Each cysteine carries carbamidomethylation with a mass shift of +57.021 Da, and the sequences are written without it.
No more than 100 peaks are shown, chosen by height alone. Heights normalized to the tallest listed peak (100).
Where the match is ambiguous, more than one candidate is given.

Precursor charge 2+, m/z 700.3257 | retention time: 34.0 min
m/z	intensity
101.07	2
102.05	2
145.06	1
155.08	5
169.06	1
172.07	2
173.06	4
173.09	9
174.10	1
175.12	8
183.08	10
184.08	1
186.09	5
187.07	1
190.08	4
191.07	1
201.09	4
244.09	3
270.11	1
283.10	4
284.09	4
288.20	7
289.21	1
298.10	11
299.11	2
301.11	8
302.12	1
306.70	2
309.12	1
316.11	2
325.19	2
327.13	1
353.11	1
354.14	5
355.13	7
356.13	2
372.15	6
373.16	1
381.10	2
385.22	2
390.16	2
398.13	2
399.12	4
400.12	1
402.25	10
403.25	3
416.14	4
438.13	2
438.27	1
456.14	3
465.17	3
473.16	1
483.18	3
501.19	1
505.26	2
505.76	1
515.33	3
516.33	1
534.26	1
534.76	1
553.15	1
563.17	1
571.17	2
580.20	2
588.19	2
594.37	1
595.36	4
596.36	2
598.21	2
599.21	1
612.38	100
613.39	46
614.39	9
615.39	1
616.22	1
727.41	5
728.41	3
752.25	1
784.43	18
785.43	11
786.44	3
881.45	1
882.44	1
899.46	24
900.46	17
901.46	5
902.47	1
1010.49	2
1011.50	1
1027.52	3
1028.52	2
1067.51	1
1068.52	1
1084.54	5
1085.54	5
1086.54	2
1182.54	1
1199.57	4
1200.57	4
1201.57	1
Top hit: EADGQDGDPLNIR [99%]
Precursor mass error: -0.5 ppm | Explained intensity: 87% | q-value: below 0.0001 | Residues whose order the peaks leave open: E1-A2
Peak labels: 175.12 = y1+, 288.20 = y2+, 402.25 = y3+, 515.33 = y4+, 612.38 = y5+, 727.41 = y6+, 784.43 = y7+, 899.46 = y8+, 1027.52 = y9+, 1084.54 = y10+, 1199.57 = y11+, 201.09 = b2+, 316.11 = b3+, 501.19 = b5+, 616.22 = b6+, 385.22 = y3-NH3+, 595.36 = y5-NH3+, 881.45 = y8-H2O+, 1010.49 = y9-NH3+, 505.26 = y9-H2O++, 1067.51 = y10-NH3+, 534.26 = y10-NH3++, 1182.54 = y11-NH3+, 183.08 = b2-H2O+, 298.10 = b3-H2O+, 355.13 = b4-H2O+, 483.18 = b5-H2O+, 598.21 = b6-H2O+, 102.05 = a1+, 173.09 = a2+, 145.06 = int. DG-CO, 173.06 = int. DG, 186.09 = int. GQ, 187.07 = int. AD, 244.09 = int. QD, 270.11 = int. GDP, 301.11 = int. DGQ, 325.19 = int. PLN, 372.15 = int. ADGQ, 416.14 = int. DGQD, 438.27 = int. PLNI, 101.07 = Imm-Q, 174.10 = a2+ isotope, 184.08 = b2-H2O+ isotope, 289.21 = y2+ isotope, 299.11 = b3-H2O+ isotope, 302.12 = int. DGQ isotope, 356.13 = b4-H2O+ isotope, 373.16 = int. ADGQ isotope, 403.25 = y3+ isotope, 505.76 = y9-H2O++ isotope, 516.33 = y4+ isotope, 534.76 = y10-NH3++ isotope, 596.36 = y5-NH3+ isotope, 599.21 = b6-H2O+ isotope, 613.39 = y5+ isotope, 614.39 = y5+ 2nd isotope, 615.39 = y5+ 3rd isotope, 728.41 = y6+ isotope, 785.43 = y7+ isotope, 786.44 = y7+ 2nd isotope, 900.46 = y8+ isotope, 901.46 = y8+ 2nd isotope, 902.47 = y8+ 3rd isotope, 1011.50 = y9-NH3+ isotope, 1028.52 = y9+ isotope, 1068.52 = y10-NH3+ isotope, 1085.54 = y10+ isotope, 1086.54 = y10+ 2nd isotope, 1200.57 = y11+ isotope, 1201.57 = y11+ 2nd isotope

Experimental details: The sample material stems from Prevotella intermedia ATCC 25611 = DSM 20706. Sample details: strain: ATCC 25611. Enzyme: trypsin. Acquisition was done on Orbitrap Fusion Lumos.